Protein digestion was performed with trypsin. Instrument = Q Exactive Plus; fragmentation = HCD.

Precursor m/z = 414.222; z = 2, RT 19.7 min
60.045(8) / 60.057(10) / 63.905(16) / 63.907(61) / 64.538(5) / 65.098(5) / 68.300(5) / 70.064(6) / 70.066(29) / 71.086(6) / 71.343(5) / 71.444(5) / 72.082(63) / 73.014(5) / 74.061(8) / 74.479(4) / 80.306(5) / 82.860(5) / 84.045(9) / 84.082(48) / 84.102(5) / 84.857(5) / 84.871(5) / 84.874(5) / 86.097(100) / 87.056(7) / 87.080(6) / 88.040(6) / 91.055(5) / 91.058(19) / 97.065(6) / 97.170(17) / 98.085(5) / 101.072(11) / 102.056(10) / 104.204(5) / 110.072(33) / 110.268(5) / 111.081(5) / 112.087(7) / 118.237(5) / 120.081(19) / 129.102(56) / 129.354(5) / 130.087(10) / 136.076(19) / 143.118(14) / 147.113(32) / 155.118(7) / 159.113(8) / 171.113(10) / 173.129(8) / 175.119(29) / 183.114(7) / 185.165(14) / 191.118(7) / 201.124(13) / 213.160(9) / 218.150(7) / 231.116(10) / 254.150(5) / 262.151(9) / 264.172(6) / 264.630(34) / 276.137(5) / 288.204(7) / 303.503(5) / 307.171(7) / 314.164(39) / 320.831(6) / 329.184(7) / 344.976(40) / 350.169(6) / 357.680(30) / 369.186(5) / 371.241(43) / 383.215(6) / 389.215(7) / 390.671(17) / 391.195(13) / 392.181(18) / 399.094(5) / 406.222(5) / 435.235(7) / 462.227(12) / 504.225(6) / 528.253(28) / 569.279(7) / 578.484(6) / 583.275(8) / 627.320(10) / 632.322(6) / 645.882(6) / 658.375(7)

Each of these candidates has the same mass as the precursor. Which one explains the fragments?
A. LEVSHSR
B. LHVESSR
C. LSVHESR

It is C, LSVHESR. Looking at matched b and y ions, we get 3 for A, 3 for B and 9 for C.

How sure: firm, 99%
Ion assignments: 86.097 imm. L/I | 72.082 imm. V | 314.164 y5(2+) | 264.630 y4(2+) | 110.072 imm. H | 357.680 y6(2+) | 175.119 y1 | 528.253 y4 | 391.195 y3 | 201.124 b2 | 102.056 imm. E | 627.320 y5 | 262.151 y2 | 84.045 imm. E-18 | 173.129 a2 | 60.045 imm. S | 183.114 b2-18 | 112.087 imm. R-17